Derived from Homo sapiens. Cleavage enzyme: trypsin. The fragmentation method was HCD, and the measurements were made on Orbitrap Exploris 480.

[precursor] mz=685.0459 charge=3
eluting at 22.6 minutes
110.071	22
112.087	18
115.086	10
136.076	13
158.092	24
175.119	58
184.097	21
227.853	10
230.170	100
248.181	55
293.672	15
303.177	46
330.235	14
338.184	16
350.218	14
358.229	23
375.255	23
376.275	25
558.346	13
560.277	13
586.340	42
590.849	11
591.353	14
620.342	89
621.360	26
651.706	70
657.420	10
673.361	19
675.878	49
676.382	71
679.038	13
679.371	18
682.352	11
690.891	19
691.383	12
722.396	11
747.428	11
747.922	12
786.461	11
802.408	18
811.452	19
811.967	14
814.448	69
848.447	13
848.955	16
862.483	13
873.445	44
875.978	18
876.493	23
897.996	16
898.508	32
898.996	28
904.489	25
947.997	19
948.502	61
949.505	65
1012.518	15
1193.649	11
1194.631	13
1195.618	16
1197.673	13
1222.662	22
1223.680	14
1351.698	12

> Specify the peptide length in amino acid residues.
15 amino acid residues.

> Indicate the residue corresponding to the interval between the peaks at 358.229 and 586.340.
Here the gap is 228.111, a match for lysine (K) with succinylation with its residue mass of 228.111.

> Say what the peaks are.
y1 +R 175.119
y3 +GA 303.177
y5 +QE 560.277
y6 +L 673.361
y7 +E 802.408
y8 +A 873.445
y11²⁺ +PLR 620.342
y14²⁺ +K[Succinyl]VE 848.447
b1 +[TMT6plex]-Q 358.229
b2 +K[Succinyl] 586.340
b2²⁺ 293.672
b4 +VE 814.448
b7²⁺ +PLR 590.849
b9²⁺ +AE 690.891
b10²⁺ +L 747.428
b11²⁺ +Q 811.452
b12²⁺ +E 875.978
b13²⁺ +G 904.489
y1-NH3 158.092
y9-NH3 1012.518
y11-NH3 1222.662
y12-NH3 1351.698
a1 330.235
a2 558.346
prec-H2O³⁺ 679.038
prec-NH3³⁺ 679.371
immonium R-NH3 112.087
tag ion 230.170
b7²⁺ isotope 591.353
y14²⁺ isotope 848.955

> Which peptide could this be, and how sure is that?
1. [TMT6plex]-QK[Succinyl]VEPLRAELQEGAR [strong]

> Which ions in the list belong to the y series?
y1, y3, y5, y6, y7, y8, y11 and y14.

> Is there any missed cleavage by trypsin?
Uncut after R7; total 1.

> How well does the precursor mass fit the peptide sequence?
m/z calculated: 685.0462. Resulting error: -0.4 ppm.